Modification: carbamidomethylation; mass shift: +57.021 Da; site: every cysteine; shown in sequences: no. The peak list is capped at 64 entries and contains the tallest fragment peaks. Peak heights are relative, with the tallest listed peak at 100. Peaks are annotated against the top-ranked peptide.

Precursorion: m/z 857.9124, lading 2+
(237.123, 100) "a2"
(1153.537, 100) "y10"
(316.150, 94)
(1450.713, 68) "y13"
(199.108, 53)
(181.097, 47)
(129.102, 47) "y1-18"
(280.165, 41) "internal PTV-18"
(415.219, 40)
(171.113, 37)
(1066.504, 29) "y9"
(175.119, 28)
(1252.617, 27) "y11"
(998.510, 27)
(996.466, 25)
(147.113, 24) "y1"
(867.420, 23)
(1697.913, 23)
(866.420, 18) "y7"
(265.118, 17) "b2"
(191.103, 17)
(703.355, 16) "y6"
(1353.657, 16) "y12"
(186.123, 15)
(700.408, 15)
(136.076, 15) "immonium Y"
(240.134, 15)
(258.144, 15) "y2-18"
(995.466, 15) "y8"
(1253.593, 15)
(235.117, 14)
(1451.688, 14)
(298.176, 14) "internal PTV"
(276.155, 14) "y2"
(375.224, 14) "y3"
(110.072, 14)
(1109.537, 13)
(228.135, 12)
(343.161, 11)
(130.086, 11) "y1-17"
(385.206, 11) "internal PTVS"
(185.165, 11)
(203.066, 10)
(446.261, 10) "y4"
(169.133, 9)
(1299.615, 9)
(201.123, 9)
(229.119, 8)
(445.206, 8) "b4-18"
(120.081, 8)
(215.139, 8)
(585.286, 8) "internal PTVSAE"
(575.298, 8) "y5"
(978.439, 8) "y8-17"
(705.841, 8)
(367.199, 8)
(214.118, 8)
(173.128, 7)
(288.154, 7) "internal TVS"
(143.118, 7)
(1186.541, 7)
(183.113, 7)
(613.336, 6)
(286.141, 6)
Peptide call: TYPTVSAEYQEAVEK
Certainty: almost certain, 99%
Elemental formula: C76H115N17O28
Calculated monoisotopic mass: 1713.8097 Da
Mass error: +0.3 ppm
Explained intensity: 49%
Backbone bonds with an ion: 13 of 14
Taxon: Brachypodium distachyon
Order taken from the database: T1-Y2

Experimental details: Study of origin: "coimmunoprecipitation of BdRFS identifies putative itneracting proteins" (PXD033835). The sample material stems from Brachypodium distachyon. Sample details: material: leaf; health: healthy; extract: co-immunoprecipitation eluate, in-gel trypsin digest. Cleavage enzyme: trypsin. Data acquired on Q Exactive HF. Fragments with a clear isotope pattern were recalculated as singly charged ions.